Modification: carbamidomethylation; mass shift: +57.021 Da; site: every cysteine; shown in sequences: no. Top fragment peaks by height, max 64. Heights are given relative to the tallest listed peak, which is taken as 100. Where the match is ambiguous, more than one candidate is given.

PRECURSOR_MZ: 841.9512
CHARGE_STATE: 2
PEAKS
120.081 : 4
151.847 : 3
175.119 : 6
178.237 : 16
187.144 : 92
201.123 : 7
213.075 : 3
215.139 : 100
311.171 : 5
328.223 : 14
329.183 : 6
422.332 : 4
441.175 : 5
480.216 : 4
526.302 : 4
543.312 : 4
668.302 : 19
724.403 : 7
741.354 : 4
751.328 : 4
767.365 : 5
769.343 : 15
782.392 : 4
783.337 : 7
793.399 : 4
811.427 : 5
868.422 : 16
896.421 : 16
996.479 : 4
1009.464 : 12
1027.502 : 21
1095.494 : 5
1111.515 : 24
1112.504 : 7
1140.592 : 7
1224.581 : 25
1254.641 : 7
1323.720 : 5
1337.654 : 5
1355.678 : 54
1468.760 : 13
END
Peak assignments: 724.403 y6 | 811.427 y7 | 1027.502 y9 | 1140.592 y10 | 1254.641 y11 | 1355.678 y12 | 1468.760 y13 | 215.139 b2 | 328.223 b3 | 543.312 b5 | 1337.654 y12-H2O | 187.144 a2 | 311.171 internal ITN-H2O | 329.183 internal ITN | 441.175 internal DTSH | 480.216 internal HVQD
Leading candidate: TLITNLDTSHVQDLL
Chance of being right: 0.99
Elemental formula: C73H123N19O26
Monoisotopic mass: 1681.8887 Da
Error: -0.5 ppm
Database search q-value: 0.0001
Stretches of unproven order: T1-L2, D7-T8, H10-L15

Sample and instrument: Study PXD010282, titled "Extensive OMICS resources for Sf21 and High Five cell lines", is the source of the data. The study's record names Spodoptera frugiperda and Trichoplusia ni. Recorded for this sample: strain: High Five; material: cells; extract: tryptic peptides, high pH reversed-phase prefractionated; method: MaxQuant Andromeda peak list, HCD FTMS. The sample was digested using trypsin. Fragment m/z values are singly charged equivalents where a charge could be assigned, and as recorded otherwise.